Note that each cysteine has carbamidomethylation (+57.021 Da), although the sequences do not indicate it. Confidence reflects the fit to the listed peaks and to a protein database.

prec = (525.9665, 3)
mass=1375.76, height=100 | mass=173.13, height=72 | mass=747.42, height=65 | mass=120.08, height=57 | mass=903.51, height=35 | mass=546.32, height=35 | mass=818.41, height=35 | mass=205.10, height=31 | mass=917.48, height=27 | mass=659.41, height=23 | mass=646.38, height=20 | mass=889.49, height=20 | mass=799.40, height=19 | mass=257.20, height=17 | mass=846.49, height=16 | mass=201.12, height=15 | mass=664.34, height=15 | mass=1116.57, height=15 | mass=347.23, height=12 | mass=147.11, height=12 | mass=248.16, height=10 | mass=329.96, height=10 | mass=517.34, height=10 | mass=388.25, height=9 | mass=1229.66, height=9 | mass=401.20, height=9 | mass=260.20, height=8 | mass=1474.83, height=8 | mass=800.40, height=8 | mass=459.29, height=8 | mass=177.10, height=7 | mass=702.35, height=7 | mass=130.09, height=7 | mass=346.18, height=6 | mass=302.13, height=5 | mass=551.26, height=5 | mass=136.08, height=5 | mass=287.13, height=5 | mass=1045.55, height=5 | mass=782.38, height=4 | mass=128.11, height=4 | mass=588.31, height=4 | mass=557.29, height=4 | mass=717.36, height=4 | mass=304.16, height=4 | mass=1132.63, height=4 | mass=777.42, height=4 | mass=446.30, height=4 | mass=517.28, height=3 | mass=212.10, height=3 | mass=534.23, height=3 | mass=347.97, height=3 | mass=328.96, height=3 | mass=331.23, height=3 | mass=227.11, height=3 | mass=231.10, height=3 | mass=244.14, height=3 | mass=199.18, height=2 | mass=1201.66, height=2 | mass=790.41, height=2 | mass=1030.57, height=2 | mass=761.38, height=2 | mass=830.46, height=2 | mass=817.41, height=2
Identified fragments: y1+ +K (147.11), y2+ +L (260.20), y3+ +A (331.23), y4+ +G (388.25), y5+ +A (459.29), y6+ +S (546.32), y7+ +L (659.41), y12+ (1132.63), y14+ +SR (1375.76), y15+ +V (1474.83), b2+ +TV (201.12), b7+ (761.38), b8+ +G (818.41), b9+ +V (917.48), b10+ +L (1030.57), y1-NH3+ (130.09), b8-H2O+ (800.40), a2+ (173.13), a9+ (889.49), internal-SR (244.14), internal-SAGA (287.13), imm. Y (136.08)
Potential peptides:
  TVSRPYGGVLSAGALK - firm, 99%
Modifications: none; Chemical formula: C70H118N20O21; Matched intensity: 48%; Bonds covered: 12 of 15; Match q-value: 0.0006; Measured neutral mass: 1574.878 Da

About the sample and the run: The sample was taken from Paramecium tetraurelia. Enzyme used for proteolysis: trypsin. Acquisition was done on timsTOF Pro 2.